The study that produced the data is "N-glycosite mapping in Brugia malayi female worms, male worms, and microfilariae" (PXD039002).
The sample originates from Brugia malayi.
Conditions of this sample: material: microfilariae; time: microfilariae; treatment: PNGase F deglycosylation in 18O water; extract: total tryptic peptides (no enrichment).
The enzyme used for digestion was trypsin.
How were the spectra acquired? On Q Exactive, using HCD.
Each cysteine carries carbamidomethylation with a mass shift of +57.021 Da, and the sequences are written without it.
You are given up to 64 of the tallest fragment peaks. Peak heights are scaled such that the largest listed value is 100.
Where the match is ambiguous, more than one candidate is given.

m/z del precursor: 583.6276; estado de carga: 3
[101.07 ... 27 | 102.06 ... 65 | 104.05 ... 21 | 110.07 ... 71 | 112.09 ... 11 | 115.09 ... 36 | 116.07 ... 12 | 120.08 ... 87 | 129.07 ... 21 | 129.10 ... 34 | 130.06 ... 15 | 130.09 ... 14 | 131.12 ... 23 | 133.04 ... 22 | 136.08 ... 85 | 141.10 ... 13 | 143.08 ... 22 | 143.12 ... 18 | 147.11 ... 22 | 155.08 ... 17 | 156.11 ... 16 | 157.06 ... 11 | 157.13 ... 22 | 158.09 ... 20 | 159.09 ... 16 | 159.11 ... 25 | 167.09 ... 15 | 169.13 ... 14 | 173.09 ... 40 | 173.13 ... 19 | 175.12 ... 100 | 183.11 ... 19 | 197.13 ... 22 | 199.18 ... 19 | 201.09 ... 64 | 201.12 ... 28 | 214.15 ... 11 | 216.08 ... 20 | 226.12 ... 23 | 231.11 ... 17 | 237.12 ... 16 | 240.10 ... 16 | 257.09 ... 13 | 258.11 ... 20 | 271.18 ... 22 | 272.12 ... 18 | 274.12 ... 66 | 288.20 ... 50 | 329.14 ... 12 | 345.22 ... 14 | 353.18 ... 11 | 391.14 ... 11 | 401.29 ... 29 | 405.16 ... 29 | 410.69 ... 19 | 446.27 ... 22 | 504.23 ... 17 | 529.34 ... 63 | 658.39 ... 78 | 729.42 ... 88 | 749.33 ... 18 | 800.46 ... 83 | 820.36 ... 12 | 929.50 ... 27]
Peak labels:
mz,ion
101.07,Q immonium
102.06,E immonium
104.05,M immonium
112.09,R-NH3 immonium
133.04,C(cam) immonium
158.09,y_1-NH3
175.12,y_1
271.18,y_2-NH3
272.12,internal-AAE
274.12,b_2
288.20,y_2
329.14,internal-AEQ
391.14,internal-CMV
401.29,y_3
405.16,b_3
504.23,b_4
529.34,y_4
658.39,y_5
729.42,y_6
749.33,b_7
800.46,y_7
820.36,b_8
929.50,y_8
Top candidate: LCMVSSAAEAAEQILR
Confidence: almost certain
Formula: C72H125N21O25S2
Error: +0.7 ppm
Bond coverage: 12 of 15
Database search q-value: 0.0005
Source protein: T-complex protein 1 subunit beta (bma-cct-2, A0A0K0IYP3)
Residues: 495-510
Order not shown by the fragments: L1-C2, S5-A7